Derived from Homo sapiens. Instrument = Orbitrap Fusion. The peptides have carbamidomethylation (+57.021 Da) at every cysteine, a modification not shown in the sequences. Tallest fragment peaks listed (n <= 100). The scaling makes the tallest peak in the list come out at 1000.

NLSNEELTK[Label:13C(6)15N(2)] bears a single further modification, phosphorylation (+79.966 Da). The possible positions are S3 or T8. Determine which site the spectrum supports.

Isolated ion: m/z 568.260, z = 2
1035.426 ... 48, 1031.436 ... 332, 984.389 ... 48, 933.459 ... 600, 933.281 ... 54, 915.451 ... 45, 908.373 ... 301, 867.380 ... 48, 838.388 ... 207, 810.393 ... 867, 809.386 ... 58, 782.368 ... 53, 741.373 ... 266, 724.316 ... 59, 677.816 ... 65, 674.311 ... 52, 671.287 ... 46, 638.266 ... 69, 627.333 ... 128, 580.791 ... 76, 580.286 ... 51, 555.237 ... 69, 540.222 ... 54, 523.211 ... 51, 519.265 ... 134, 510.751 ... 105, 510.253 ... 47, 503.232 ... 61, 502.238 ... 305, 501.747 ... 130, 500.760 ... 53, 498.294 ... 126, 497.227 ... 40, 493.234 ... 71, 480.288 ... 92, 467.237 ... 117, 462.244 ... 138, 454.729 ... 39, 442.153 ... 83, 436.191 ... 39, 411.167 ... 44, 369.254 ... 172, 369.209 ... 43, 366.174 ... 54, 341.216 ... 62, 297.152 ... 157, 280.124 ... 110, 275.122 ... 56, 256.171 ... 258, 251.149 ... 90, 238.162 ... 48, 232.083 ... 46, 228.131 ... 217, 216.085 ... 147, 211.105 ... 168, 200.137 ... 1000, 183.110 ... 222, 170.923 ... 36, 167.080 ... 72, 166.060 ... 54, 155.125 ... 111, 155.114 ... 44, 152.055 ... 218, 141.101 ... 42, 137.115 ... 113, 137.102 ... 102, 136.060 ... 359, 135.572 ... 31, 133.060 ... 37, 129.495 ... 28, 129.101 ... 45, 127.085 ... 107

S3 accounts for y2 at 256.171, y3 at 369.254 and y6 at 741.373, which T8 cannot do. The modified residue is S3: NLS[Phospho]NEELTK[Label:13C(6)15N(2)].

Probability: 99%
Annotation:
ion	m/z
y1	155.13
y2	256.17
y3	369.25
y4	498.29
y5	627.33
y6	741.37
y7	908.37
b2	228.13
y1-H2O	137.12
y2-H2O	238.16
y4-H2O	480.29
y7-H3PO4	810.39
y8-H3PO4 2+	462.24
b2-NH3	211.11
b3-H3PO4	297.15
a2	200.14
precursor-H3PO4 2+	519.27